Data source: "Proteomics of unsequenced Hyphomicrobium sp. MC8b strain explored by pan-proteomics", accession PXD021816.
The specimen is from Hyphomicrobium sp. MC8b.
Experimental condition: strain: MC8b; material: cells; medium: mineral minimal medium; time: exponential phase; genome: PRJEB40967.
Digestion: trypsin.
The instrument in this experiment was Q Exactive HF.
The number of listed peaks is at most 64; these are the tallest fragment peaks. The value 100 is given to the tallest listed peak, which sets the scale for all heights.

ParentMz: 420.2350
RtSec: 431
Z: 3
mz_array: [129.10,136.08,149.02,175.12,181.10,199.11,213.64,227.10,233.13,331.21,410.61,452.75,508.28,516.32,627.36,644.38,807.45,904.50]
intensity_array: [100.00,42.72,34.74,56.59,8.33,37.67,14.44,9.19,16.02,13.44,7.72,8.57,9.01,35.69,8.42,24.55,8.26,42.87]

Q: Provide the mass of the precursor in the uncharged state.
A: Using (m/z − 1.00728) × 3, the mass is 1257.683 Da.

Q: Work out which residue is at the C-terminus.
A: Arginine, symbol R.

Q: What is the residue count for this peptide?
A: Number of residues: 11.

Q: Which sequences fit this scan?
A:
1) KPEPYQGKGVR: 99%

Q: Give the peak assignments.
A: {"Imm-Y": 136.08, "y1": 175.12, "internal PE-CO": 199.11, "internal PE": 227.10, "y3": 331.21, "y8++": 452.75, "y5": 516.32, "y6-NH3": 627.36, "y6": 644.38, "y7": 807.45, "y8": 904.50}

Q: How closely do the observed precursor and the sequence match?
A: The calculated m/z is 420.2349, so the error is +0.2 ppm.

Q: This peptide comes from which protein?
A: Large ribosomal subunit protein uL6 (rplF, A0A1I7NCS5, Hyphomicrobium facile), residues 156 to 166 (not unique: other genes encoding it, 1).

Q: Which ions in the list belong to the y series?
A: y1, y3, y5, y6, y7 and y8.

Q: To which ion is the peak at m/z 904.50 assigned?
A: The m/z 904.50 peak is y8, meaning the last 8 residues (PYQGKGVR), charge 1+.